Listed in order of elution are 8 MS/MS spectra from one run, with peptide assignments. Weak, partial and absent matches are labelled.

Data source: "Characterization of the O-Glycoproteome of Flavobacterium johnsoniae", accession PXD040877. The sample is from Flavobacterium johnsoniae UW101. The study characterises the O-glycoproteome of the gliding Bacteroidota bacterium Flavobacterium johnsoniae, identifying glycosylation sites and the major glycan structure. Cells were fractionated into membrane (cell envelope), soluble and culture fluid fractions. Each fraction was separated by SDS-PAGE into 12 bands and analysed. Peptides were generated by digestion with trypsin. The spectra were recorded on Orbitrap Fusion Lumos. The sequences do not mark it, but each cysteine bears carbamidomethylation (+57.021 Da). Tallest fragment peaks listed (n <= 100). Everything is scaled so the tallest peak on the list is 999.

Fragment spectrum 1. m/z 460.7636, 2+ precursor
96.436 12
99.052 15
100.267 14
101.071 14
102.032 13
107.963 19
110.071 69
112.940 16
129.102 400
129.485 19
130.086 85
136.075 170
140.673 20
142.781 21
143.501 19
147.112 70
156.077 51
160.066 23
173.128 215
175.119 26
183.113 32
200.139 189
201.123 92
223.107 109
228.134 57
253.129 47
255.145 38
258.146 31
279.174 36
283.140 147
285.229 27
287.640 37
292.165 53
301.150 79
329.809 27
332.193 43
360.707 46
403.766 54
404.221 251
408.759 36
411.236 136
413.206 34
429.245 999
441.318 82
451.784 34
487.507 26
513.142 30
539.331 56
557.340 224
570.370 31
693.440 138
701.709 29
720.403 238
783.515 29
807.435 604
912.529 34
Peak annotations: y1-H2O+ = 129.102; y1-NH3+ = 130.086; imm Y = 136.075; y1+ = 147.112; a2+ = 173.128; b2-H2O+ = 183.113; y2-H2O+ = 200.139; b2+ = 201.123; y3-NH3+ = 258.146; y6++ = 279.174; int. PGGA = 283.140; int. YK = 292.165; y4+ = 332.193; y7++ = 360.707; y8++ = 404.221; y5+ = 429.245; y6+ = 557.340; y7+ = 720.403; y8+ = 807.435
Proposed sequence: ISYKPGGAK (99%)

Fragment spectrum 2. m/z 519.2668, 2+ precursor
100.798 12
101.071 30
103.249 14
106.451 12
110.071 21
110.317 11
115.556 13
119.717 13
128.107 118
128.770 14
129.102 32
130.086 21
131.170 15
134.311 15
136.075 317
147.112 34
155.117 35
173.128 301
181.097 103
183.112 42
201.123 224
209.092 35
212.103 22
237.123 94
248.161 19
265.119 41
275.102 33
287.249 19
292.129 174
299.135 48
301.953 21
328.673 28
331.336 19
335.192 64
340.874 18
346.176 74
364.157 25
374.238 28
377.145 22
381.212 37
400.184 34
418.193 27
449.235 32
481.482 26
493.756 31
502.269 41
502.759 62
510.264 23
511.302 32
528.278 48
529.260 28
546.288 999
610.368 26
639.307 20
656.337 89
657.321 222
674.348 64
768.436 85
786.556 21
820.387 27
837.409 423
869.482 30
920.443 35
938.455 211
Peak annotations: imm Q = 101.071; y1-H2O+ = 129.102; y1-NH3+ = 130.086; imm Y = 136.075; y1+ = 147.112; a2+ = 173.128; b2-H2O+ = 183.112; b2+ = 201.123; int. PN = 212.103; int. TY-CO = 237.123; y2+ = 248.161; int. TY = 265.119; int. YQ = 292.129; int. PNS = 299.135; y6-H2O++ = 328.673; y3+ = 335.192; b3-H2O+ = 346.176; int. PNST = 400.184; y4+ = 449.235; precursor-H2O++ = 510.264; y5-H2O+ = 528.278; y5-NH3+ = 529.260; y5+ = 546.288; y6-H2O+ = 656.337; y6-NH3+ = 657.321; y6+ = 674.348; y7-NH3+ = 820.387; y7+ = 837.409; y8-H2O+ = 920.443; y8+ = 938.455
Proposed sequence: VTYQPNSTK (99%)

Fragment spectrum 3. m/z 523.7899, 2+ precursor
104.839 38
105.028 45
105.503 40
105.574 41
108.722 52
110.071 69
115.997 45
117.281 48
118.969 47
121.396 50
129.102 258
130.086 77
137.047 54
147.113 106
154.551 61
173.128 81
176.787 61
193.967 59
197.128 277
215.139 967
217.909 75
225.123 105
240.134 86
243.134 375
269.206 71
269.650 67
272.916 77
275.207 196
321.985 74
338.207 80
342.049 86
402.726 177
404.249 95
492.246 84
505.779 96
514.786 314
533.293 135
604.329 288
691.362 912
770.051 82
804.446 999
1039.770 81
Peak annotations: y1-H2O+ = 129.102; y1-NH3+ = 130.086; y1+ = 147.113; a2+ = 215.139; b2-H2O+ = 225.123; b2+ = 243.134; y2+ = 275.207; b3-H2O+ = 338.207; y7++ = 402.726; y3+ = 404.249; precursor-H2O++ = 514.786; y4+ = 533.293; y5+ = 604.329; y6+ = 691.362; y7+ = 804.446
Proposed sequence: EILSAEEKK (99%)

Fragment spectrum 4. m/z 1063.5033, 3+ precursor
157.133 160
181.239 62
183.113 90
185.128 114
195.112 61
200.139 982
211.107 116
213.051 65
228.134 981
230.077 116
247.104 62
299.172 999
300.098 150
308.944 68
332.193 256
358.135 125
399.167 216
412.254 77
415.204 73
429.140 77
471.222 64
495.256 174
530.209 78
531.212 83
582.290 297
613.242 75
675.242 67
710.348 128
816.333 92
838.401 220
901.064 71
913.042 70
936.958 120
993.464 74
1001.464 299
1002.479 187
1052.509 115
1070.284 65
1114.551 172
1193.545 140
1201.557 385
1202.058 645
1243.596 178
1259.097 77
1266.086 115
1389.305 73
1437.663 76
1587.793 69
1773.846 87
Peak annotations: int. IA-CO = 157.133; int. IA = 185.128; a2+ = 200.139; b2-NH3+ = 211.107; b2+ = 228.134; int. ND = 230.077; b3+ = 299.172; y3+ = 332.193; int. NDQ = 358.135; b4+ = 412.254; int. INDQ = 471.222; y4+ = 495.256; y5+ = 582.290; y6+ = 710.348; y7+ = 838.401; y16++ = 936.958; y8+ = 1001.464; y9+ = 1114.551; y20-H2O++ = 1201.557; y20-NH3++ = 1202.058; y10+ = 1243.596; y21-NH3++ = 1266.086
Proposed sequence: NIAINDQWDVM[Oxidation]TANTNKELYQQSYGQK (90%)

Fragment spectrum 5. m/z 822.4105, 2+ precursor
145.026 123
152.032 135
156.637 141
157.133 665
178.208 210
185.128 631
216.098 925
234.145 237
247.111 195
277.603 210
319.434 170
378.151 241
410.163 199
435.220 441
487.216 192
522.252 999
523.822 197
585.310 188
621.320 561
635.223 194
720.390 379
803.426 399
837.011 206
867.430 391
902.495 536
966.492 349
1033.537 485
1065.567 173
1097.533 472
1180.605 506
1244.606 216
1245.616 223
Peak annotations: a2+ = 157.133; b2+ = 185.128; int. SQ = 216.098; y2+ = 234.145; int. VM[Oxidation] = 247.111; int. MVM[Oxidation] = 378.151; y4+ = 435.220; y5+ = 522.252; y6+ = 621.320; y7+ = 720.390; y8-CH4SO+ = 803.426; y8+ = 867.430; y9-CH4SO+ = 902.495; y9+ = 966.492; y10-CH4SO+ = 1033.537; y10+ = 1097.533; y11-CH4SO+ = 1180.605; y11+ = 1244.606; y11+ 13C = 1245.616
Proposed sequence: ALSQFMVM[Oxidation]VVSSNSK (99%)

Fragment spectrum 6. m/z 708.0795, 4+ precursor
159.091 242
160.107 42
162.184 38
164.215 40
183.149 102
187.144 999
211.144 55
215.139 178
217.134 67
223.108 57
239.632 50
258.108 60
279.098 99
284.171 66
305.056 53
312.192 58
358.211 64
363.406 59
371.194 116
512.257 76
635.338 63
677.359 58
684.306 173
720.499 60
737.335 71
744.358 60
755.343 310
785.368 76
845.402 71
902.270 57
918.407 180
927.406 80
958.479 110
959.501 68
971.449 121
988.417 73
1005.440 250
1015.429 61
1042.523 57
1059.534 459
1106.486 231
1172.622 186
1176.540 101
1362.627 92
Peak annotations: imm W = 159.091; int. IP-CO = 183.149; a2+ = 187.144; int. IP = 211.144; b2+ = 215.139; int. YD = 279.098; y2+ = 284.171; y4+ = 512.257; y6+ = 684.306; y7-H2O+ = 737.335; y7+ = 755.343; y8+ = 918.407; y9-NH3+ = 988.417; y9+ = 1005.440; y10+ = 1106.486
Proposed sequence: TLYDIPVKDTEDWFTSYAGDNNHK (90%)
Probable co-eluting peptide: FPITLTTEGFYK [z=2] - b3+ = 358.211; y6+ = 744.358; y7+ = 845.402; y9+ = 1059.534; y10+ = 1172.622

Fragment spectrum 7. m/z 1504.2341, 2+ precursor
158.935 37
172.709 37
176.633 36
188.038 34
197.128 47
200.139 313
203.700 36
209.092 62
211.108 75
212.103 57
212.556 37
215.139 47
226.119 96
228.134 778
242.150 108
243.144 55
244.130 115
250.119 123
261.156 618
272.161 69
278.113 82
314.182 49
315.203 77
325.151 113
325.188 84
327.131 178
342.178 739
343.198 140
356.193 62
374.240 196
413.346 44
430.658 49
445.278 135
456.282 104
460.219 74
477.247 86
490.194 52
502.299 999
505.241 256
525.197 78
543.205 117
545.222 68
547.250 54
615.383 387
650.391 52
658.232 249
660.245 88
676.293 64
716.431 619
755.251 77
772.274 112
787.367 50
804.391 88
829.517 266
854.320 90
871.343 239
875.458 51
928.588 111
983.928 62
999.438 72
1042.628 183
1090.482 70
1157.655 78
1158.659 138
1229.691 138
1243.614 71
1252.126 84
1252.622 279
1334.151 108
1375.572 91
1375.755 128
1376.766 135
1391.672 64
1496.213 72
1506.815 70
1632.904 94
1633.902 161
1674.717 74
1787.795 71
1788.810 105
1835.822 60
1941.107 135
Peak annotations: int. IT-H2O = 197.128; a2+ = 200.139; b2-NH3+ = 211.108; int. PN = 212.103; int. IT = 215.139; b2+ = 228.134; int. IGA = 242.150; y2-H2O+ = 243.144; y2-NH3+ = 244.130; int. NY-CO = 250.119; y2+ = 261.156; int. TIG = 272.161; int. NY = 278.113; a3+ = 314.182; b3-NH3+ = 325.151; int. PND = 327.131; b3+ = 342.178; int. TIGA = 343.198; int. GAIN = 356.193; y3+ = 374.240; y4+ = 445.278; a4+ = 477.247; int. YPND = 490.194; y5+ = 502.299; b4+ = 505.241; int. PNDSE = 543.205; y6+ = 615.383; int. PNDSED = 658.232; y7+ = 716.431; y8+ = 829.517; y9+ = 928.588; y10+ = 1042.628; y11+ = 1157.655; y23-NH3++ = 1243.614; y23++ = 1252.126; b12+ = 1375.572; y13+ = 1375.755; y13+ 13C = 1376.766; y15+ = 1632.904; y15+ 13C = 1633.902
Proposed sequence: NINYPNDSEDNVKEFADNVITIGAINK (99%)

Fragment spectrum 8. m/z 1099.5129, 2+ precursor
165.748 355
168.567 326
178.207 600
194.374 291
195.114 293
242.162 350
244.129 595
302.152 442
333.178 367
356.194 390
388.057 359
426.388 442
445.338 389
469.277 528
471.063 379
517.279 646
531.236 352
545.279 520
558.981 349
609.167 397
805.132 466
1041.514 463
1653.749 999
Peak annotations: b2+ = 244.129; int. GMI = 302.152; y3+ = 333.178; a5+ = 517.279; y5-H2O+ = 531.236; b5+ = 545.279; y15+ = 1653.749
Proposed sequence: KDGMIPGFIEALDMMTDGEK (60%)